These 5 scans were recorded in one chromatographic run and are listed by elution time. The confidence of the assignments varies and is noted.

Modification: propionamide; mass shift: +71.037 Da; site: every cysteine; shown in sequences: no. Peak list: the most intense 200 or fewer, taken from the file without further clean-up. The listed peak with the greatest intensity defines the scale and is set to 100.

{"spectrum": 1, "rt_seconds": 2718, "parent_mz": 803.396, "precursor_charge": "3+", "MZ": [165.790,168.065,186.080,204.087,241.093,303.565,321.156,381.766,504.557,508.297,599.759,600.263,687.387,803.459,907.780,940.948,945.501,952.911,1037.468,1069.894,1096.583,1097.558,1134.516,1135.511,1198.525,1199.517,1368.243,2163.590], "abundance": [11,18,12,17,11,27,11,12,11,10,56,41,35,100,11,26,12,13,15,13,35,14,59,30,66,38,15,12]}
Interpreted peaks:
- 1198.525: y10
- 599.759: y10++
- 687.387: b7
- 1096.583: b12
- 1037.468: y9-CH4SO
- 1134.516: y10-CH4SO
- 600.263: y10++ M+1
- 1135.511: y10-CH4SO M+1
Interpretation: KTAVGVMPPGSAIPGTNM[Oxidation]YNTER with an M+1 precursor (prob. 50%); else KTAVGVMPPGSAIP[Oxidation]GTNMYNTER with an M+1 precursor (prob. 5%); else anything else (prob. 45%)
The peaks do not settle the modification site.

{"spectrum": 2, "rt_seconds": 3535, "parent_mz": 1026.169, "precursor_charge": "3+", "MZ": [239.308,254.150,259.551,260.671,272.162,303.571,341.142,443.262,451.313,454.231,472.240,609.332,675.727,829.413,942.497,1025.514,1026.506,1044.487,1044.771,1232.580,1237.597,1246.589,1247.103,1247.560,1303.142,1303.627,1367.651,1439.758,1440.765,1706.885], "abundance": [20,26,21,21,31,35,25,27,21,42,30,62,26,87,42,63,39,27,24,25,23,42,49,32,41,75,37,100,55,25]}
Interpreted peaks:
- 609.332: y5
- 829.413: y7 +GY
- 942.497: y8 +I
- 1439.758: y13
- 1706.885: y16 +PAV
- 1246.589: y23++
- 1303.142: y24++ +I
- 1367.651: y25++ +E
- 272.162: b3 +LGT
- 472.240: b5 +AE
- 1237.597: y23-H2O++
- 254.150: b3-H2O
- 454.231: b5-H2O
- 1440.765: y13 M+1
Interpretation: LGTAEIEDAM[Oxidation]ADHPAVPETAVIGYPHDIK (prob. 25%); else LGTAEIEDAMADHPSVPETAVIGYPHDIK (prob. 10%); else anything else (prob. 65%)

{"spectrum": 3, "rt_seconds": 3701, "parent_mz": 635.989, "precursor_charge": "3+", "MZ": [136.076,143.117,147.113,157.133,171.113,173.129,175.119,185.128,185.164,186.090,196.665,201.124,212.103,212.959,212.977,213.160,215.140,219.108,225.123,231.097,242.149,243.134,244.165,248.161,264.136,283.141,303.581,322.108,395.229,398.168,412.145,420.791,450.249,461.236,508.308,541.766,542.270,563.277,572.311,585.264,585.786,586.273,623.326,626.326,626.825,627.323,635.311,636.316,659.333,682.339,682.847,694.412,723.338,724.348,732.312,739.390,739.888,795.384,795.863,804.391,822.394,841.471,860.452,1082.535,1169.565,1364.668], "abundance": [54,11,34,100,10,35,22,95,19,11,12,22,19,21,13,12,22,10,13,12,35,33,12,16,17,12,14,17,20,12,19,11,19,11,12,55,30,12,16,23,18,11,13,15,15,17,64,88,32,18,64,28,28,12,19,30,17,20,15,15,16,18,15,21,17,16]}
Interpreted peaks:
- 147.113: y1 +K
- 450.249: y3 +M[Oxidation]R
- 283.141: y4++ +D
- 723.338: y6 +SA
- 1082.535: y9 +PYV
- 541.766: y9++
- 1169.565: y10 +S
- 804.391: y13++ +QYF
- 185.128: b2 +AL
- 795.384: y13-H2O++
- 795.863: y13-NH3++
- 572.311: b5-NH3
- 157.133: a2
- 398.168: internal-YFS
- 136.076: imm Y
- 542.270: y9++ M+1
Interpretation: ALIQYFSPYVSADM[Oxidation]RK with an M+1 precursor (prob. 98%)
Elemental formula: C87H133N21O25S; Cleavages seen: 8 of 15; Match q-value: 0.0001

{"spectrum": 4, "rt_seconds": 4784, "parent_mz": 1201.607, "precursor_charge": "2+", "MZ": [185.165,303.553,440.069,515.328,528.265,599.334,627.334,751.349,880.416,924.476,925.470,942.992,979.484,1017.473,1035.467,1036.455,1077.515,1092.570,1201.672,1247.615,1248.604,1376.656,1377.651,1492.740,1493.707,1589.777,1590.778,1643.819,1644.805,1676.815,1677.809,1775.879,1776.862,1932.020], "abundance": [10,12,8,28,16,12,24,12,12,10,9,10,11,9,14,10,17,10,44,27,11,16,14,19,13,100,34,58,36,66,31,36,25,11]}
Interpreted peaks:
- 515.328: y5
- 880.416: y8 +M[Dioxidation]SD
- 979.484: y9 +V
- 1092.570: y10 +L
- 1589.777: y15
- 1676.815: y16 +S
- 1775.879: y17 +V
- 528.265: b5
- 627.334: b6 +V
- 185.165: a2
- 599.334: a6
- 1590.778: y15 M+1
- 1677.809: y16 M+1
Interpretation: LVEEGVVSPGDLDLVM[Dioxidation]SDGLGLR (prob. 40%); else anything else (prob. 60%)

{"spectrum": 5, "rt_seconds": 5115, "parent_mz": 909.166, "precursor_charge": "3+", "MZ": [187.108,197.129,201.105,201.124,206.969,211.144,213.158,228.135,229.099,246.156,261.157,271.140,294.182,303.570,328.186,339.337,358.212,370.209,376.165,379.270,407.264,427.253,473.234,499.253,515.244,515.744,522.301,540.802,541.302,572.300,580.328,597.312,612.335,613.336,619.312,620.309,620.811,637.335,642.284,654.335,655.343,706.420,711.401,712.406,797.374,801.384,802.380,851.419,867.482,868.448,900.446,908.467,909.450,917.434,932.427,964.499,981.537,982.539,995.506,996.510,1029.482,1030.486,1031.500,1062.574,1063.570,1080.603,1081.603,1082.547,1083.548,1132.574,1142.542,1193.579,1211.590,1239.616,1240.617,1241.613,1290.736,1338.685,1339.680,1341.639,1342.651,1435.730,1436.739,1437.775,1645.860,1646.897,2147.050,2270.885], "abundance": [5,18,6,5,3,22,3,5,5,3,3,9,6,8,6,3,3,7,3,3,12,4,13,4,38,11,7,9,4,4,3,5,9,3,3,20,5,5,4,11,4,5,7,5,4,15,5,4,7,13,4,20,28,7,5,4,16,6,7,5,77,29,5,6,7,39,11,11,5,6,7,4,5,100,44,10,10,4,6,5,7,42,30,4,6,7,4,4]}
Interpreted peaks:
- 801.384: y7
- 932.427: y8 +M
- 1029.482: y9 +P
- 515.244: y9++
- 1239.616: y11 +PL
- 620.309: y11++
- 1338.685: y12 +V
- 1435.730: y13 +P
- 1645.860: y15 +PI
- 213.158: b2 +LV
- 328.186: b3 +D
- 427.253: b4 +V
- 612.335: b6 +GQ
- 711.401: b7 +V
- 867.482: b9 +GV
- 981.537: b10 +N
- 1080.603: b11 +V
- 1290.736: b13 +PI
- 964.499: b10-NH3
- 1063.570: b11-NH3
- 197.129: internal-VP
- 201.105: internal-PM-CO
- 211.144: internal-PI
- 228.135: internal-QV
- 229.099: internal-PM
- 271.140: internal-GVN
- 294.182: internal-PVP
- 370.209: internal-VGVN
- 376.165: internal-PMF
- 407.264: internal-VPIP
- 515.744: y9++ M+1
- 613.336: b6 M+1
- 620.811: y11++ M+1
- 712.406: b7 M+1
- 802.380: y7 M+1
- 982.539: b10 M+1
- 1030.486: y9 M+1
- 1081.603: b11 M+1
- 1240.617: y11 M+1
- 1241.613: y11 M+2
- 1339.680: y12 M+1
- 1436.739: y13 M+1
Interpretation: LVDVGQVGVNVPIPVPLPMFSFTGSR (prob. 99%)
Elemental formula: C126H201N31O34S; Cleavages seen: 14 of 25; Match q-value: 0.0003

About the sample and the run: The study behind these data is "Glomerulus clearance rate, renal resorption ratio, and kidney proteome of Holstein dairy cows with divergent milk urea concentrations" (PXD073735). Sample organism: Bos taurus. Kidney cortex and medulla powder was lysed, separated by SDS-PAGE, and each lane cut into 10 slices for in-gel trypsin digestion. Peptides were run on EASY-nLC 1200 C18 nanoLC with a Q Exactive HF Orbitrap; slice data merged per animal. The sample: strain: German Holstein; material: kidney cortex and medulla; medium: total mixed ration, 15% crude protein. The peptides result from digestion with trypsin. For these measurements the instrument was Q Exactive HF.